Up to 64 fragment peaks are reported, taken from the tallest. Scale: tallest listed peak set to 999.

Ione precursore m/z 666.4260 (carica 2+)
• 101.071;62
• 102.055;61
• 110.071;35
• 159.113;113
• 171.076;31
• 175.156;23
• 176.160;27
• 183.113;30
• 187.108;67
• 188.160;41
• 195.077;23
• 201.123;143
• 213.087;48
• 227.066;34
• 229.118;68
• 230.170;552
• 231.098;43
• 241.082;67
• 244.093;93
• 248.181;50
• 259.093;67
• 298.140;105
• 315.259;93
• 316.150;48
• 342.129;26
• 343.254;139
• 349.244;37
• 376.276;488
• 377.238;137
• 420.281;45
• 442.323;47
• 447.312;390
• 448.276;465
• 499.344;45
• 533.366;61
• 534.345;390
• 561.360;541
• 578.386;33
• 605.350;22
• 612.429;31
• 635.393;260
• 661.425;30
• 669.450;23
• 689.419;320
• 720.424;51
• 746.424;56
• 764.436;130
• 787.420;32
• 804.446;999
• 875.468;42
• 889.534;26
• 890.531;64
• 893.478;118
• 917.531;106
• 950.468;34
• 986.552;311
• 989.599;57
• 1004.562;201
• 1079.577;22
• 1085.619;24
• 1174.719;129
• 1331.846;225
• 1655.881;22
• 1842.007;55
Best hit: [TMT6plex]-IVGLGTWK[TMT6plex] 0.75
Observed mass: 1330.837 Da
Peaks accounted for:
m/z 230.170: tag ion
m/z 376.276: y1
m/z 1331.846: precursor
m/z 343.254: b1
m/z 315.259: a1
m/z 890.531: y6
m/z 989.599: y7
m/z 720.424: y4
m/z 442.323: b2
m/z 499.344: b3
m/z 612.429: b4
m/z 669.450: b5

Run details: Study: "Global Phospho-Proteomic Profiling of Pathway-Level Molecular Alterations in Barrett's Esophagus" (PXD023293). The sample is from Homo sapiens. Experimental condition: material: esophageal biopsy; multiplexed: Barrett's esophagus, paired adjacent normal and non-Barrett's control biopsies. Proteins were subjected to digestion with trypsin. For these measurements the instrument was Q Exactive HF-X. Fragment m/z values are singly charged equivalents where a charge could be assigned, and as recorded otherwise.